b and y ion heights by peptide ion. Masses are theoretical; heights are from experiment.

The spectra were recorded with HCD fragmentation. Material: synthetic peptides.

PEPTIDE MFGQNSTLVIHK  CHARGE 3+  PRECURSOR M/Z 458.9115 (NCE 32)
147.113=22 [y1]
248.666=1 [y4^2]
279.116=21 [b2]
284.172=100 [y2]
305.208=5 [y5^2]
336.138=7 [b3]
355.732=2 [y6^2]
397.256=59 [y3]
399.248=4 [y7^2]
456.269=4 [y8^2]
464.196=9 [b4]
496.324=57 [y4]
520.298=2 [y9^2]
548.809=9 [y10^2]
578.239=11 [b5]
609.408=52 [y5]
622.343=8 [y11^2]
665.271=2 [b6]
710.456=33 [y6]
797.488=24 [y7]
911.531=34 [y8]
1039.589=1 [y9]
1096.611=3 [y10]

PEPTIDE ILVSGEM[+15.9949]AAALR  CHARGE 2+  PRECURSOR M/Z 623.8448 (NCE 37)
175.119=28 [y1]
227.175=100 [b2]
288.203=7 [y2]
324.679=4 [y6^2]
326.244=5 [b3]
359.240=12 [y3]
430.277=16 [y4]
461.227=6 [y9^2]
501.314=24 [y5]
648.350=15 [y6]
777.392=5 [y7]
834.414=18 [y8]
921.446=47 [y9]
1020.514=22 [y10]
1133.598=4 [y11]

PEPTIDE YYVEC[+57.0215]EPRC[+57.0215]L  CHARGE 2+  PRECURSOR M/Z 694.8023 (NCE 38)
292.133=10 [y2]
327.134=38 [b2]
426.202=3 [b3]
448.234=4 [y3]
545.286=100 [y4]
674.329=8 [y5]
834.360=38 [y6]
963.402=42 [y7]
1062.471=44 [y8]
1225.534=7 [y9]

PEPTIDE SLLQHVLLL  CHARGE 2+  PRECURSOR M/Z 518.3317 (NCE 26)
132.102=43 [y1]
201.123=25 [b2]
245.186=49 [y2]
314.207=3 [b3]
339.700=4 [b6^2]
396.242=15 [b7^2]
418.274=3 [y7^2]
452.784=10 [b8^2]
579.325=7 [b5]
594.397=5 [y5]
678.393=35 [b6]
722.456=5 [y6]
791.477=100 [b7]
835.540=30 [y7]
904.561=48 [b8]

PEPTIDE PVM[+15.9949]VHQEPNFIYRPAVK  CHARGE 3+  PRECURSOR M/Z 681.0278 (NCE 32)
147.113=46 [y1]
197.128=39 [b2]
246.181=9 [y2]
344.164=53 [b3]
354.679=25 [b6^2]
414.271=20 [y4]
419.200=37 [b7^2]
423.763=9 [y7^2]
443.232=16 [b4]
467.726=10 [b8^2]
497.298=11 [y8^2]
524.748=44 [b9^2]
570.372=14 [y5]
580.291=26 [b5]
598.282=19 [b10^2]
602.846=47 [y10^2]
667.367=3 [y11^2]
708.350=12 [b6]
731.396=3 [y12^2]
733.436=100 [y6]
799.926=47 [y13^2]
814.406=4 [b13^2]
837.392=41 [b7]
846.520=54 [y7]
849.460=15 [y14^2]
898.451=13 [b15^2]
922.977=20 [y15^2]
947.985=12 [b16^2]
972.512=14 [y16^2]
993.588=34 [y8]
1048.488=12 [b9]
1107.631=15 [y9]
1195.556=5 [b10]
1204.684=47 [y10]
1333.726=11 [y11]

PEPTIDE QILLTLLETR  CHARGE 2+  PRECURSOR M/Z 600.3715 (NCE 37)
175.119=16 [y1]
242.150=30 [b2]
276.167=55 [y2]
355.234=13 [b3]
405.209=14 [y3]
518.293=31 [y4]
631.377=39 [y5]
732.425=100 [y6]
845.509=66 [y7]
958.593=97 [y8]
1071.677=4 [y9]

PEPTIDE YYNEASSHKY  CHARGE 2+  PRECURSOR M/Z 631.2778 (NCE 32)
182.081=6 [y1]
310.176=20 [y2]
327.134=22 [b2]
441.177=12 [b3]
447.235=17 [y3]
468.215=10 [y8^2]
534.267=11 [y4]
540.741=3 [b9^2]
549.746=17 [y9^2]
570.219=5 [b4]
621.299=25 [y5]
692.336=37 [y6]
821.379=26 [y7]
935.422=100 [y8]
1080.474=3 [b9]
1098.485=21 [y9]

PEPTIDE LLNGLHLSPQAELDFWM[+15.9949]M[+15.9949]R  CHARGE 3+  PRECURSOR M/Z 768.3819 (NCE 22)
227.175=13 [b2]
322.154=13 [y2]
401.672=13 [y5^2]
459.186=7 [y6^2]
469.190=27 [y3]
515.728=27 [y7^2]
537.309=27 [b10^2]
572.827=40 [b11^2]
615.768=7 [y9^2]
637.349=100 [b12^2]
655.269=53 [y4]
693.891=33 [b13^2]
728.323=27 [y11^2]
751.404=60 [b14^2]
802.337=40 [y5]
824.938=13 [b15^2]
848.499=27 [b8]
917.364=87 [y6]
917.978=13 [b16^2]
991.496=7 [b17^2]
1030.448=33 [y7]
1038.985=20 [y17^2]
1073.610=27 [b10]
1144.647=13 [b11]
1159.491=13 [y8]
1230.528=7 [y9]
1273.690=27 [b12]

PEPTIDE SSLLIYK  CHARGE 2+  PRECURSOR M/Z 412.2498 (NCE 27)
147.113=22 [y1]
175.071=43 [b2]
288.155=14 [b3]
310.176=67 [y2]
325.218=6 [y5^2]
368.734=2 [y6^2]
401.239=7 [b4]
423.260=47 [y3]
514.324=1 [b5]
536.344=81 [y4]
649.428=100 [y5]
736.460=33 [y6]

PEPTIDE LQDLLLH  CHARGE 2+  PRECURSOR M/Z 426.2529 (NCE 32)
156.077=100 [y1]
242.150=18 [b2]
269.161=49 [y2]
357.177=17 [b3]
382.245=14 [y3]
470.261=10 [b4]
495.329=7 [y4]
610.356=29 [y5]
738.414=9 [y6]

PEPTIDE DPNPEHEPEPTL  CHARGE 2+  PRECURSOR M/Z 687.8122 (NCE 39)
132.102=15 [y1]
213.087=33 [b2]
233.150=64 [y2]
327.130=18 [b3]
330.202=100 [y3]
410.167=2 [b7^2]
458.693=3 [b8^2]
523.215=2 [b9^2]
553.225=13 [b5]
556.298=9 [y5]
571.741=1 [b10^2]
685.340=1 [y6]
690.284=20 [b6]
819.327=32 [b7]
822.399=2 [y7]
916.380=3 [b8]
1045.422=15 [b9]
1048.495=3 [y9]